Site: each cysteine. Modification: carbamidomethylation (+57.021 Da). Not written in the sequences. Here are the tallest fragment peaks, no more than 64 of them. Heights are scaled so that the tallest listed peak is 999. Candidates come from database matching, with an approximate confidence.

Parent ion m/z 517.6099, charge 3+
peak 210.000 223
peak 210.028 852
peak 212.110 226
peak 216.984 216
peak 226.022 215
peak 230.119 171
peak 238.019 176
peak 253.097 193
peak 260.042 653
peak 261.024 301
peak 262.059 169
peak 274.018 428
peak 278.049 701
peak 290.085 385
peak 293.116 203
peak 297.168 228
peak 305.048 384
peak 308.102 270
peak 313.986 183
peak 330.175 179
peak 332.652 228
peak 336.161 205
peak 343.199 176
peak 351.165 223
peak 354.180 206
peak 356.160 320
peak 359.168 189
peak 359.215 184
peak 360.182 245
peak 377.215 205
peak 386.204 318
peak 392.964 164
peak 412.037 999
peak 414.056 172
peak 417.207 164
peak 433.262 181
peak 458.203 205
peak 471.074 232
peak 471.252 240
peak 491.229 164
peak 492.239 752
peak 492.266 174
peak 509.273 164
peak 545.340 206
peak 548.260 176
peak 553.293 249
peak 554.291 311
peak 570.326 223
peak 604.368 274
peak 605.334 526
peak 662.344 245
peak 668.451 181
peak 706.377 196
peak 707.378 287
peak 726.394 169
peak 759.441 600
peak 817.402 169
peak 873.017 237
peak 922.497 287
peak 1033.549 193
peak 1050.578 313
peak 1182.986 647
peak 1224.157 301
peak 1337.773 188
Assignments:
354.18	b4-H2O
360.18	y3-NH3
377.22	y3
471.25	b5
492.24	y4
553.29	b6-NH3
570.33	b6
605.33	y5
706.38	y6
817.40	y7-NH3
First choice: QGSVVVFQTIDTTR
ID confidence: fairly high
Elemental formula: C67H111N19O23
Mass error: -1.4 ppm
Bonds covered: 6 of 13
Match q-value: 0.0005
From protein: Peroxisomal hydratase-dehydrogenase-epimerase (FOX2, Q02207)
Protein positions: 868-881
Order not fixed by the main ion series: Q1-V5, F7-Q8, T12-R14

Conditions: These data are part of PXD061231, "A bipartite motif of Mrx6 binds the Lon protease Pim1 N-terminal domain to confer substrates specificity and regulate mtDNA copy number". Biological source: Saccharomyces cerevisiae. Recorded for this sample: material: mitochondria. Enzyme used for proteolysis: trypsin. Acquisition instrument: impact II. Processing: isotope clusters collapsed and converted to charge 1; other peaks left as measured.